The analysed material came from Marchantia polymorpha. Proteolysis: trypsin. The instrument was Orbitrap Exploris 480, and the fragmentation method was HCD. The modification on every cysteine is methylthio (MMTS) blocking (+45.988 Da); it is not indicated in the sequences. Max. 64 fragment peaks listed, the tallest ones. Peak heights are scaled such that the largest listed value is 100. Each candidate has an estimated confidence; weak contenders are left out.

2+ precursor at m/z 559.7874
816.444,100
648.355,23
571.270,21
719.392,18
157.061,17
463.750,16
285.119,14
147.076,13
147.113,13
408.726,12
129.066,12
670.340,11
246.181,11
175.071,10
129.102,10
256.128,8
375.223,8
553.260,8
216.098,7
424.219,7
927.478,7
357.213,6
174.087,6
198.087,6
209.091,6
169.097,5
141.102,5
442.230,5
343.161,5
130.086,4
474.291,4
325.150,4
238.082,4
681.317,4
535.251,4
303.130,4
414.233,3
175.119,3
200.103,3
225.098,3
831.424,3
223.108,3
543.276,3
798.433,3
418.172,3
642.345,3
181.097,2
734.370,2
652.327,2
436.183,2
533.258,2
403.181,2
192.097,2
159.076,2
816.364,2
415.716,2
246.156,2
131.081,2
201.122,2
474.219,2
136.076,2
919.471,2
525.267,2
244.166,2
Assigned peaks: y1+ = 147.11; y2+ = 246.18; y3+ = 375.22; y4+ = 474.29; y6+ = 648.36; y7+ = 719.39; y8+ = 816.44; y8++ = 408.73; b2+ = 175.07; b3+ = 303.13; y1-H2O+ = 129.10; y1-NH3+ = 130.09; y3-H2O+ = 357.21; y8-H2O+ = 798.43; y9-NH3+ = 927.48; y9-H2O++ = 463.75; b2-H2O+ = 157.06; b3-H2O+ = 285.12; a2+ = 147.08; internal AS-CO = 131.08; internal PA-CO = 141.10; internal AS = 159.08; internal PA = 169.10; internal SQ-H2O = 198.09; internal SQ = 216.10; internal PAS = 256.13; internal PASS = 343.16; internal SSVE = 403.18; internal PASSV = 442.23; internal PASSVE = 571.27
Peptide call: SSQPASSVEVK (confidence 99%)
Elemental formula: C46H79N13O19 | Calculated monoisotopic mass: 1117.5615 Da | Backbone bonds with an ion: 8 of 10 | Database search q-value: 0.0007 | Precursor neutral mass: 1117.560 Da | Residues the ladder does not order: none